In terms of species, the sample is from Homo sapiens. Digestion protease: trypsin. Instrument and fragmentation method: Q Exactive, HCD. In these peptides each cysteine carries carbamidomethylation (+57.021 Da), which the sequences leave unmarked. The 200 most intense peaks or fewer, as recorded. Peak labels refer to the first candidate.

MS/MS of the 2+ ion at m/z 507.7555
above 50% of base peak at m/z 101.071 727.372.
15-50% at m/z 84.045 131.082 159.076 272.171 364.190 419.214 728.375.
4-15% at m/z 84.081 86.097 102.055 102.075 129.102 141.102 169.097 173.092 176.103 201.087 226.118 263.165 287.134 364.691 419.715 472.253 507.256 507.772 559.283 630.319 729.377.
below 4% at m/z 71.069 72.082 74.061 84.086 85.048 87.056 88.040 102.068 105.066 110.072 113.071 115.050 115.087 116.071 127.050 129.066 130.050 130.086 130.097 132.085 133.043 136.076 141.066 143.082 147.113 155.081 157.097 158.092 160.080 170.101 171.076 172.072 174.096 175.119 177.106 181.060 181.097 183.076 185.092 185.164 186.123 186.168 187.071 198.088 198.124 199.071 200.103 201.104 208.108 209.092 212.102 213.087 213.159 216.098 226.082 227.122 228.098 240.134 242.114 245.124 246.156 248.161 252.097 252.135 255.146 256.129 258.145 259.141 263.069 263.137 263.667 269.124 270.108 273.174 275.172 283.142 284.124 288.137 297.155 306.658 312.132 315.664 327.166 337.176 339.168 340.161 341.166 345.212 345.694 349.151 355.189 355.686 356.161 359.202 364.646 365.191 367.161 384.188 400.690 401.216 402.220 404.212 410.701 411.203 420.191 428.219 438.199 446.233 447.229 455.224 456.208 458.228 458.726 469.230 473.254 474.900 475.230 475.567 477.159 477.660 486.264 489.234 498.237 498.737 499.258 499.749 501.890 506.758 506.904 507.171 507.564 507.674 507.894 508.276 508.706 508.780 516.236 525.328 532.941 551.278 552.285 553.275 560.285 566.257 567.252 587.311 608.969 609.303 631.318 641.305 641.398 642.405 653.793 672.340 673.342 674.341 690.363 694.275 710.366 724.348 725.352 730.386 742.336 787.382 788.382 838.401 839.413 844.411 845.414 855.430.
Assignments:
  175.119 y1
  272.171 y2
  401.216 y3
  472.253 y4
  559.283 y5
  630.319 y6
  315.664 y6++
  727.372 y7
  364.190 y7++
  855.430 y8
  428.219 y8++
  159.076 b2
  287.134 b3
  384.188 b4
  455.224 b5
  742.336 b8
  158.092 y1-NH3
  255.146 y2-NH3
  306.658 y6-H2O++
  838.401 y8-NH3
  419.214 y8-H2O++
  141.066 b2-H2O
  269.124 b3-H2O
  270.108 b3-NH3
  367.161 b4-NH3
  438.199 b5-NH3
  131.082 a2
  259.141 a3
  498.737 parent-NH3++
  507.256 parent++
  141.102 int. PA-CO
  169.097 int. PA
  173.092 int. AE-CO
  183.076 int. AE-H2O
  198.124 int. QP-CO
  200.103 int. AQ
  201.087 int. AE
  226.118 int. QP
  256.129 int. PAS
  297.155 int. AQP
  327.166 int. PASA
  456.208 int. PASAE
  84.045 Imm-E-H2O
  101.071 Imm-Q
  102.055 Imm-E
  85.048 Imm-E-H2O M+1
  102.075 Imm-Q M+1
  132.085 a2 M+1
  160.080 b2 M+1
  170.101 int. PA M+1
  174.096 int. AE-CO M+1
  201.104 int. AQ M+1
  227.122 int. QP M+1
  273.174 y2 M+1
  288.137 b3 M+1
  364.691 y7++ M+1
  365.191 y7++ M+2
  402.220 y3 M+1
  419.715 y8-H2O++ M+1
  473.254 y4 M+1
  560.285 y5 M+1
  631.318 y6 M+1
  728.375 y7 M+1
  729.377 y7 M+2
  730.386 y7 M+3
Call: SAQPASAEPR as its M+1 isotope - 90%
Monoisotopic mass: 1012.4938 Da; Explained intensity: 75%